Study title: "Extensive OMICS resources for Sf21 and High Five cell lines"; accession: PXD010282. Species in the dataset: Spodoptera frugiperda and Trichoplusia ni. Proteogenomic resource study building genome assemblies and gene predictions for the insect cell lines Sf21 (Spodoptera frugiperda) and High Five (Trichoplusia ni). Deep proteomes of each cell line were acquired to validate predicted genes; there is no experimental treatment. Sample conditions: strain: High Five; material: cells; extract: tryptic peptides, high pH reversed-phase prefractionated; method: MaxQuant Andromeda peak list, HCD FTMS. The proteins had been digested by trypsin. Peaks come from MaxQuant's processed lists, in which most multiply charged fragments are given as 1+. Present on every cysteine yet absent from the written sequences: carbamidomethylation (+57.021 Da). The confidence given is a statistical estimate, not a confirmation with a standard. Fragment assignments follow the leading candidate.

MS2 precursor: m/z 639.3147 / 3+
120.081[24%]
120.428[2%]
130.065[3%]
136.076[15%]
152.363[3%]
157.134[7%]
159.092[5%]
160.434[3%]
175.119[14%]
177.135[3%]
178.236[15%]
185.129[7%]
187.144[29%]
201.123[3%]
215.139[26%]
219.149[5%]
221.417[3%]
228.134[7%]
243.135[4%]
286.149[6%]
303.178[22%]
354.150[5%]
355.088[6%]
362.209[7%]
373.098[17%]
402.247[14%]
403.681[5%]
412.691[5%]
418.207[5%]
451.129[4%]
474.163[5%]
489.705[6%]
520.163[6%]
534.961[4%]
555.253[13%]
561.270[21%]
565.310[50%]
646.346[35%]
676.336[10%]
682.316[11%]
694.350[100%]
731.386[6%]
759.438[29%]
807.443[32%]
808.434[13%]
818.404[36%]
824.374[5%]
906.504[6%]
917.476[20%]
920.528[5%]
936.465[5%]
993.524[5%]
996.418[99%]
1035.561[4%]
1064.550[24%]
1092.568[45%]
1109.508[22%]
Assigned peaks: y1 +R at 175.119; y2 +Q at 303.178; y3 +V at 402.247; y4 +Y at 565.310; y5 +E at 694.350; y6 +L at 807.443; y7 +L at 920.528; y8 +D at 1035.561; y9 +G at 1092.568; b7 at 824.374; b7^2+ at 412.691; b9 +GD at 996.418; b10 +L at 1109.508; b10^2+ at 555.253; y2-17 at 286.149; y5-18 at 676.336; y14-18^2+ at 818.404; b6-18^2+ at 354.150; b7-18^2+ at 403.681; b9-18^2+ at 489.705; TV internal at 201.123; LE-28 internal at 215.139; VQ internal at 228.134; LE internal at 243.135; imm. F at 120.081; imm. Y at 136.076
Potential peptides:
1) FN(+0.98)HSHTVGDLLEYVQR | 0.90
Calculated mass: 1914.9224 Da
Precursor mass error: -0.1 ppm
Bonds covered: 9 of 15
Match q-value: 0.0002
Protein match: NSFL1 cofactor p47 (LOC113495987, A0A7E5VRP3)
Residues: 330-345
Neutral mass: 1914.922 Da
Order taken from the database: F1-V7